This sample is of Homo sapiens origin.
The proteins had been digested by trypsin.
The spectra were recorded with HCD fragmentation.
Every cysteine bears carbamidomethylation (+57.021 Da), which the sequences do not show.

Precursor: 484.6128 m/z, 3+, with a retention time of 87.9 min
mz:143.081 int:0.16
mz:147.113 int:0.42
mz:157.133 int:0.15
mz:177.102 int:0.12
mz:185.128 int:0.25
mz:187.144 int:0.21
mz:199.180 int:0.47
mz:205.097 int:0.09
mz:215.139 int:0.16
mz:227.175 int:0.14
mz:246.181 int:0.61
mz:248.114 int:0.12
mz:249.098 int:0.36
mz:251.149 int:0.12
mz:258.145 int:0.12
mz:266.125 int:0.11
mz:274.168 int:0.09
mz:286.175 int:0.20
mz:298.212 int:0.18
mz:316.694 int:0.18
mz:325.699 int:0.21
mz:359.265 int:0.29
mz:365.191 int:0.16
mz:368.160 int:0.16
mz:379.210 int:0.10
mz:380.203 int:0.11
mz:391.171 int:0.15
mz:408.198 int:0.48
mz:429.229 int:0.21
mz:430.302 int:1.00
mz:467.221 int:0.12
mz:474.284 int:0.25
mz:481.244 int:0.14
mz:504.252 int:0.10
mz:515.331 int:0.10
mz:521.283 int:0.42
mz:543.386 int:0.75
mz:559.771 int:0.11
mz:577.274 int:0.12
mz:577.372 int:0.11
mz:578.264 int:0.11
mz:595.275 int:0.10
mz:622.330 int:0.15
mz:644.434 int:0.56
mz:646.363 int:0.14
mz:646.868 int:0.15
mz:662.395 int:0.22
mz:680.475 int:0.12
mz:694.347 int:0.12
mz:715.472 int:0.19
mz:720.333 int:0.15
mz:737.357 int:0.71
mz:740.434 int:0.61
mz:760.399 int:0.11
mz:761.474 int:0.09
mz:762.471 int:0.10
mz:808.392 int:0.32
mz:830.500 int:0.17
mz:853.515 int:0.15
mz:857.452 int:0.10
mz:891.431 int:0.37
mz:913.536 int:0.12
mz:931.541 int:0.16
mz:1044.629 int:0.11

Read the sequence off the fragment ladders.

The uncharged mass of the precursor at m/z 484.6128 (3+) is 1450.817 Da.

y ladder from the C-terminus, baseline water + proton = 19.018:
y1 147.113: +128.095 = K
y2 246.181: +99.068 = V
y3 359.265: +113.084 = L/I
y4 430.302: +71.037 = A
y5 543.386: +113.084 = L/I
y6 644.434: +101.048 = T
y7 715.472: +71.038 = A
y8 830.500: +115.028 = D
y9 931.541: +101.041 = T
y10 1044.629: +113.088 = L/I
From the last y ion up to MH+: 407.19 = a gap of unknown composition

b ions, from the N-terminus, starting at a proton (1.007):
b? 143.081: +142.074 = a gap consistent with A + A
b? 408.198: +265.117 = a gap that could be H + Q
b? 521.283: +113.085 = L/I
b? 622.330: +101.047 = T
b? 737.357: +115.027 = D
b? 808.392: +71.035 = A

So far the sequence reads [gap 142.074][gap 265.117]LTDATLALVK, with masses in place of the unread parts. Leu and Ile weigh the same, so both are written L.

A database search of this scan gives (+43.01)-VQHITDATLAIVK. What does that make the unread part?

142.074 Da is (+43.01)-V, whose residues add up to 142.074.
265.117 Da is QH, whose residues add up to 265.117.
Total: 1450.814 Da calculated, 1450.817 Da from the precursor.

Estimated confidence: 99%
Fragment ions: y1+ = 147.113 | y2+ = 246.181 | y3+ = 359.265 | y4+ = 430.302 | y5+ = 543.386 | y6+ = 644.434 | y7+ = 715.472 | y8+ = 830.500 | y9+ = 931.541 | y10+ = 1044.629 | b1+ = 143.081 | b3+ = 408.198 | b4+ = 521.283 | b5+ = 622.330 | b6+ = 737.357 | b7+ = 808.392 | y9-H2O+ = 913.536 | y12-NH3++ = 646.868 | b3-NH3+ = 391.171 | b4-NH3+ = 504.252 | b6-NH3+ = 720.333 | b8-H2O+ = 891.431 | a3+ = 380.203 | internal-LA-CO = 157.133 | internal-LA = 185.128 | internal-IT-CO = 187.144 | internal-IT = 215.139 | internal-HI = 251.149 | internal-QH = 266.125 | internal-ATL = 286.175 | internal-LAI = 298.212 | internal-QHI = 379.210 | internal-HITD = 467.221